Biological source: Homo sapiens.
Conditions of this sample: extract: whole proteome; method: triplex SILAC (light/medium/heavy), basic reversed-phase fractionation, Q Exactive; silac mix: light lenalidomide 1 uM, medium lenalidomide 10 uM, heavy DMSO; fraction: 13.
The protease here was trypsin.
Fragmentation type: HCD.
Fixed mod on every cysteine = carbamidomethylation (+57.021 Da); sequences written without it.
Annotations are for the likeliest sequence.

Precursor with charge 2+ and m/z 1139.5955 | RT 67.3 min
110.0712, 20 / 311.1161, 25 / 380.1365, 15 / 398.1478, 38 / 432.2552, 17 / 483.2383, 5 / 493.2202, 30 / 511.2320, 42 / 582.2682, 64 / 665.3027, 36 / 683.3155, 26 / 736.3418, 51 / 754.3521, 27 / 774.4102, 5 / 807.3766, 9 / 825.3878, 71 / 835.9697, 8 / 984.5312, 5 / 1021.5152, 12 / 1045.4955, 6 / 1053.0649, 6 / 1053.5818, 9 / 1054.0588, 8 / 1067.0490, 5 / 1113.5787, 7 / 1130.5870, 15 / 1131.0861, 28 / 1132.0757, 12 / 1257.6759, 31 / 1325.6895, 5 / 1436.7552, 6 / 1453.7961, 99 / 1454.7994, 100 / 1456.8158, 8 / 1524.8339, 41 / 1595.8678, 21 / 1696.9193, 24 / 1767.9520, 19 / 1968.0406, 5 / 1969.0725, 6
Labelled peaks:
432.2552 y3 +REK
774.4102 y6 +QVD
1257.6759 y11
1453.7961 y13 +PV
1524.8339 y14 +A
1595.8678 y15 +A
1696.9193 y16 +T
1767.9520 y17 +A
984.5312 y19++ +SL
1053.0649 y20++ +H
311.1161 b2 +[Acetyl]-MH
398.1478 b3 +S
511.2320 b4 +L
582.2682 b5 +A
683.3155 b6 +T
754.3521 b7 +A
825.3878 b8 +A
1021.5152 b10 +PV
380.1365 b3-H2O
493.2202 b4-H2O
665.3027 b6-H2O
736.3418 b7-H2O
807.3766 b8-H2O
483.2383 a4
1130.5870 precursor-H2O++
1131.0861 precursor-NH3++
110.0712 immonium H
1454.7994 y13 iso1
Candidates:
- [Acetyl]-MHSLATAAPVPTTLAQVDREK (confidence 0.99)
Mods: acetylation on the N-terminus
Precursor mass error: -1.0 ppm
Intensity explained: 91%
Bond coverage: 11 of 20
Organism: Homo sapiens
Measured neutral mass: 2277.176 Da